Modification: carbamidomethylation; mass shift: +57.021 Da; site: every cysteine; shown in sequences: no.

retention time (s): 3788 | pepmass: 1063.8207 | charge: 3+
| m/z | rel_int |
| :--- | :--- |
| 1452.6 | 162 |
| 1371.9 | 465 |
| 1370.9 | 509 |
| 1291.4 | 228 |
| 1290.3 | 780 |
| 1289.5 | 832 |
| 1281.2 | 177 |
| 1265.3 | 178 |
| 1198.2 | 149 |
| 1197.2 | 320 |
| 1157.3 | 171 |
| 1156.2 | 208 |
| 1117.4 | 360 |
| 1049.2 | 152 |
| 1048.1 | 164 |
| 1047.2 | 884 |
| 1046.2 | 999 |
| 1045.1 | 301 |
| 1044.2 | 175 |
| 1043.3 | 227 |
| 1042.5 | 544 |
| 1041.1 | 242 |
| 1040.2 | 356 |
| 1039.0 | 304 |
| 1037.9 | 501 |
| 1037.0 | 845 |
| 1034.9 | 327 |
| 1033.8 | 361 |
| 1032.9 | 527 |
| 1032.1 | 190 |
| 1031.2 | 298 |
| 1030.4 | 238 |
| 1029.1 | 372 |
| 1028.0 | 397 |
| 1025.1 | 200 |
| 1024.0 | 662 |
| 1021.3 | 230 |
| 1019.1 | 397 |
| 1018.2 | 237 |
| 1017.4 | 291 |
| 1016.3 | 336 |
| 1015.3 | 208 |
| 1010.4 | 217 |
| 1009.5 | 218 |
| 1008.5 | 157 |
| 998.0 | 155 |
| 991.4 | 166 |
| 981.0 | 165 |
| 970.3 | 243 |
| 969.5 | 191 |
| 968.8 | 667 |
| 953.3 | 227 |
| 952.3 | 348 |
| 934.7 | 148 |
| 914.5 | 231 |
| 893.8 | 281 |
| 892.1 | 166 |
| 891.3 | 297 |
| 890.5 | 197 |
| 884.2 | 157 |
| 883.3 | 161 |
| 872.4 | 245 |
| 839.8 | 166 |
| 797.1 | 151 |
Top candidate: EGVYYGQCSEICGTNHAFM(+15.99)PIVVEAVSR (80%)
Fragment assignments: y8 or y16²⁺ = 872.4; y17²⁺ = 952.3; y9 = 969.5; y20²⁺ = 1117.4; y21²⁺ = 1197.2; y23²⁺ = 1289.5; y25²⁺ = 1452.6

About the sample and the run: Protease: trypsin. Fragmented using CID. Fragment m/z values are accurate only to about 0.5.